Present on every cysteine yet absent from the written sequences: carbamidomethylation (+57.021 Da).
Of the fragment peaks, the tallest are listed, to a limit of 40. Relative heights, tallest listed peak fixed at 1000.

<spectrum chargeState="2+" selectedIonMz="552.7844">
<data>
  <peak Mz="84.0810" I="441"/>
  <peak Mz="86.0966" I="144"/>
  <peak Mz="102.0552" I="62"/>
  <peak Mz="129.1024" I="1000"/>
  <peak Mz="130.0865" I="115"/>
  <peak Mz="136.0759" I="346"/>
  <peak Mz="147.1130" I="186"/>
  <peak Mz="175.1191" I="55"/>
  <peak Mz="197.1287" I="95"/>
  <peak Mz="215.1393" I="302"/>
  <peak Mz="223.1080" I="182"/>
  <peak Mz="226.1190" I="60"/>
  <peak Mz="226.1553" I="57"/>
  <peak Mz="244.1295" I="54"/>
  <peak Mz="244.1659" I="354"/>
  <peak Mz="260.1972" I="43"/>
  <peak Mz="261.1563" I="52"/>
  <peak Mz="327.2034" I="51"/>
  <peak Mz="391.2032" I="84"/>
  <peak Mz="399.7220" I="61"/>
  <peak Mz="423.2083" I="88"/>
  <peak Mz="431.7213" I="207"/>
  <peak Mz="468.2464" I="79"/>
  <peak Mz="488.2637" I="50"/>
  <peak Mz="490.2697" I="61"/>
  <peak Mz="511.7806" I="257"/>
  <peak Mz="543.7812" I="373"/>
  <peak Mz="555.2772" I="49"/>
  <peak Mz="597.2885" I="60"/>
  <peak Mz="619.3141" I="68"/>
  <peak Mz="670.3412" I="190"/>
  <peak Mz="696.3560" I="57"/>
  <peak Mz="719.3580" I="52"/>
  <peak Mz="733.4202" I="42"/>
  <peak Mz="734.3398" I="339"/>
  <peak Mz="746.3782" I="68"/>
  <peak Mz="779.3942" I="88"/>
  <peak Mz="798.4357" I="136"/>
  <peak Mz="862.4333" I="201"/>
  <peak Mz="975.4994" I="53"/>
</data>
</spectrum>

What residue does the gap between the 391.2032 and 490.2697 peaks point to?
Delta = 99.0665; match: valine (V) (residue mass 99.0684).

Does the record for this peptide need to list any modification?
Yes: oxidation on M7.

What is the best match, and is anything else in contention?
{"EIKDEVM(ox)PK": "99%"}

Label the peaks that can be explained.
84.0810: imm(K-NH3)
86.0966: imm(L/I)
102.0552: a1+
129.1024: y1-H2O+
130.0865: y1-NH3+
147.1130: y1+
215.1393: a2+
226.1553: y2-H2O+
244.1295: KD internal
244.1659: y2+
327.2034: y3-CH4SO+
391.2032: y3+
399.7220: y7-CH4SO++
423.2083: y7-NH3++
431.7213: y7++
468.2464: b4-H2O+
488.2637: y8++
490.2697: y4+
543.7812: precursor-H2O++
597.2885: b5-H2O+
619.3141: y5+
670.3412: y6-CH4SO+
696.3560: b6-H2O+
734.3398: y6+
798.4357: y7-CH4SO+
862.4333: y7+

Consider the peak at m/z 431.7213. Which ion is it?
It is y7++ at m/z 431.7213: the last 7 residues (KDEVMPK), charge 2+.

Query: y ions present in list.
y1, y2, y3, y4, y5, y6, y7 and y8.